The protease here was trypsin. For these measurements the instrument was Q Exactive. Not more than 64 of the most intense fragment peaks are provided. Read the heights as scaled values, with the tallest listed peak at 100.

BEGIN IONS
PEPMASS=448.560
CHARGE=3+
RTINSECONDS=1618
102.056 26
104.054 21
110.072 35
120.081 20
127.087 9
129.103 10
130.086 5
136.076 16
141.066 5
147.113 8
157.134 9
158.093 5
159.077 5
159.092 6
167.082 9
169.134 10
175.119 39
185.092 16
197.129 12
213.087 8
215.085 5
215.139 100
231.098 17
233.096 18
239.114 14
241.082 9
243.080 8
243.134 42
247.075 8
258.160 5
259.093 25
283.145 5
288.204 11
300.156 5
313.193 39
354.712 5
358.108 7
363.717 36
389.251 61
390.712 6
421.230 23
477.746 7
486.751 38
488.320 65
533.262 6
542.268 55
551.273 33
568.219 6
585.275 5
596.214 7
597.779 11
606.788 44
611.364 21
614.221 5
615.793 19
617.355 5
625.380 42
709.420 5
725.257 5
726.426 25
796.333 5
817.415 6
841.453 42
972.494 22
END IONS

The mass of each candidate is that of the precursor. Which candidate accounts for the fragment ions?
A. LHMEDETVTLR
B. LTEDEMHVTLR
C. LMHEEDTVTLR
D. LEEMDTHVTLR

Choice D, LEEMDTHVTLR.

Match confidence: secure
Annotation: immonium E 102.06 | immonium M 104.05 | immonium H 110.07 | y1-NH3 158.09 | y1 175.12 | a2 215.14 | internal EE-CO 231.10 | internal TH 239.11 | internal EE-H2O 241.08 | b2 243.13 | internal MD 247.08 | internal EE 259.09 | y2 288.20 | y5²⁺ 313.19 | y6-H2O²⁺ 354.71 | y6²⁺ 363.72 | y3 389.25 | y7²⁺ 421.23 | y8-H2O²⁺ 477.75 | y8²⁺ 486.75 | y4 488.32 | y9-H2O²⁺ 542.27 | y9²⁺ 551.27 | b10²⁺ 585.28 | y10-H2O²⁺ 606.79 | y10²⁺ 615.79 | y5 625.38 | y6 726.43 | y7 841.45 | y8 972.49